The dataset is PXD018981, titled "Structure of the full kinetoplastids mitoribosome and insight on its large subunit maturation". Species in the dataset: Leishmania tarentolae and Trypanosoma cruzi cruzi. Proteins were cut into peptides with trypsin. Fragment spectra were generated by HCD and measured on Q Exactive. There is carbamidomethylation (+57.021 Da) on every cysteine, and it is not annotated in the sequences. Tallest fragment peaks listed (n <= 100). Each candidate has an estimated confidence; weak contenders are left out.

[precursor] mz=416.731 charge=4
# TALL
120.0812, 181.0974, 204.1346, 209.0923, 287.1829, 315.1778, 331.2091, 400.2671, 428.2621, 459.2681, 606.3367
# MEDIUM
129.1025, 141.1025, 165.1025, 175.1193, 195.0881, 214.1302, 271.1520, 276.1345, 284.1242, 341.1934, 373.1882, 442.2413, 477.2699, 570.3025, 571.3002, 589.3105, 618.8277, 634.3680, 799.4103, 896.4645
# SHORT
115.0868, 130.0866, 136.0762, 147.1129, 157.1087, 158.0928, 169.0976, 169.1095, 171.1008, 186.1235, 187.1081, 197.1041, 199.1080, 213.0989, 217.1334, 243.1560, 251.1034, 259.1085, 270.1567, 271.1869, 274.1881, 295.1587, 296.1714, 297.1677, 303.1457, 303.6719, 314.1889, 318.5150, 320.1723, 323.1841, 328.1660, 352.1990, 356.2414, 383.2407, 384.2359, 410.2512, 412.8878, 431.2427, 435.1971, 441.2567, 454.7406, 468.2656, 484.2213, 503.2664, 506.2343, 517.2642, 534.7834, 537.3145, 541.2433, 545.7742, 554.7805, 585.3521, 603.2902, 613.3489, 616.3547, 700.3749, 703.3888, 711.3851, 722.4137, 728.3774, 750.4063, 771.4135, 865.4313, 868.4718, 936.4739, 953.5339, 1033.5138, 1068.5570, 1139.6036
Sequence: RGTLPADYRPPVHGK
Confidence: very strong
Modified residues: none
Elemental formula: C74H118N24O20
Intensity explained: 44%
Bonds covered: 11 of 14
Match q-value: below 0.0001
Observed mass: 1662.895 Da
Stretches of unproven order: R1-G2, Y8-R9, P11-V12
Fragment ions: 147.1129 -> y(1) +K, 204.1346 -> y(2) +G, 341.1934 -> y(3) +H, 171.1008 -> y(3)++, 537.3145 -> y(5) +PV, 634.3680 -> y(6) +P, 953.5339 -> y(8) +YR, 477.2699 -> y(8)++, 318.5150 -> y(8)+++, 1068.5570 -> y(9) +D, 534.7834 -> y(9)++, 1139.6036 -> y(10) +A, 570.3025 -> y(10)++, 618.8277 -> y(11)++ +P, 412.8878 -> y(11)+++, 214.1302 -> b(2) +RG, 315.1778 -> b(3) +T, 158.0928 -> b(3)++, 428.2621 -> b(4) +L, 711.3851 -> b(7) +PAD, 129.1025 -> y(1)-H2O, 130.0866 -> y(1)-NH3, 186.1235 -> y(2)-H2O, 187.1081 -> y(2)-NH3, 323.1841 -> y(3)-H2O, 197.1041 -> b(2)-NH3, 297.1677 -> b(3)-H2O, 410.2512 -> b(4)-H2O, 287.1829 -> a(3), 400.2671 -> a(4), 284.1242 -> int PAD, 431.2427 -> int PPVH, 435.1971 -> int DYR, 506.2343 -> int ADYR, 603.2902 -> int PADYR, 136.0762 -> Imm-Y